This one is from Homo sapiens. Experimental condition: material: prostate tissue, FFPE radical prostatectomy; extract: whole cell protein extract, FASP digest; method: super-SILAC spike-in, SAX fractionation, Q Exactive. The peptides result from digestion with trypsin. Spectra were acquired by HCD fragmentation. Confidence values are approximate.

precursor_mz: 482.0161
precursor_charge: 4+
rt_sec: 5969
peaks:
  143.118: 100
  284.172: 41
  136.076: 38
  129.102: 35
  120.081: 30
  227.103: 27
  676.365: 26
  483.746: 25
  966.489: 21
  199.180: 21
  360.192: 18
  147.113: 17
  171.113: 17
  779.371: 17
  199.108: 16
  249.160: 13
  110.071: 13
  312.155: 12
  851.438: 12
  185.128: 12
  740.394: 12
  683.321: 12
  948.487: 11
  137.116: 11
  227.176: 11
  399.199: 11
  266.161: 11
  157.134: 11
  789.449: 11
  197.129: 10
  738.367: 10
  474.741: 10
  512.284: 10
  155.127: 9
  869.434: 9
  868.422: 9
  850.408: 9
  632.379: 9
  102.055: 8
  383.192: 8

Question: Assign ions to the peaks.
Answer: a2+ = 143.118, y2+ = 284.172, imm(Y) = 136.076, y1-H2O+ = 129.102, internal PE = 227.103, y8++ = 483.746, y8+ = 966.489, internal PVY = 360.192, y1+ = 147.113, b2+ = 171.113, internal PE-CO = 199.108, imm(H) = 110.071, y6+ = 740.394, internal PEVELN(deam) = 683.321, y8-H2O+ = 948.487, y3+ = 399.199, y2-H2O+ = 266.161, internal PV = 197.129, y8-H2O++ = 474.741, y4+ = 512.284, y7+ = 869.434, imm(E) = 102.055

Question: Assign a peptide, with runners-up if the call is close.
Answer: GISTKPVYIPEVELN(deam)HK
Assignment confidence: 99%

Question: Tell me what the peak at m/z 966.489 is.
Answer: Peak m/z 966.489 -> y8+: the last 8 residues (PEVELNHK), charge 1+.

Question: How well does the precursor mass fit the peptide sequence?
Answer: Theoretical m/z 482.0149; mass error +2.4 ppm.

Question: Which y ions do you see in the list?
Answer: y1, y2, y3, y4, y6, y7 and y8.

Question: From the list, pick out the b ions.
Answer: b2.